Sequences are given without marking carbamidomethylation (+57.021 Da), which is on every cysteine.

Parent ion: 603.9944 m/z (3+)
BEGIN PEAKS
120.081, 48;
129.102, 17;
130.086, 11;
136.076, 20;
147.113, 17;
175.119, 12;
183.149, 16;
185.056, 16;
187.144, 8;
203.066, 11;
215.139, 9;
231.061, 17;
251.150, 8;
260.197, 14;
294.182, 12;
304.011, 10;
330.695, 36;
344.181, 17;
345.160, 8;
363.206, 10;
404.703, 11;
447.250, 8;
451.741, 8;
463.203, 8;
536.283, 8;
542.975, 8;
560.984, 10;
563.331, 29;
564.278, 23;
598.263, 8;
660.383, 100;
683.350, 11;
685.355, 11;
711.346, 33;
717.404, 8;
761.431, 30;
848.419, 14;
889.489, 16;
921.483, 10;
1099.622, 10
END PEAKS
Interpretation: FPESHLPIQTPGAFLR
Reliability: very strong, 99%
PTMs: none; Molecular formula: C85H128N22O22; Monoisotopic mass: 1808.9574 Da; Mass error: +2.2 ppm; Explained intensity: 57%; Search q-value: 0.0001; Species: Homo sapiens; Neutral mass: 1808.961 Da
Interpreted peaks: 120.08 -> immonium F; 175.12 -> y1; 251.15 -> internal-HL; 330.70 -> y6^2; 404.70 -> b7^2; 563.33 -> y5; 564.28 -> internal-PESHL; 598.26 -> b5; 660.38 -> y6; 683.35 -> a6; 711.35 -> b6; 761.43 -> y7; 889.49 -> y8; 921.48 -> b8; 1099.62 -> y10

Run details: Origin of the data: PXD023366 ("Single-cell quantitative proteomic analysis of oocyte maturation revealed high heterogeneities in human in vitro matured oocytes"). The sample derives from Homo sapiens. Experimental condition: material: oocyte (single cell); time: germinal vesicle stage; treatment: none (immature). Proteolysis was carried out with trypsin. Mass spectrometer: Q Exactive HF. Fragmentation method: HCD.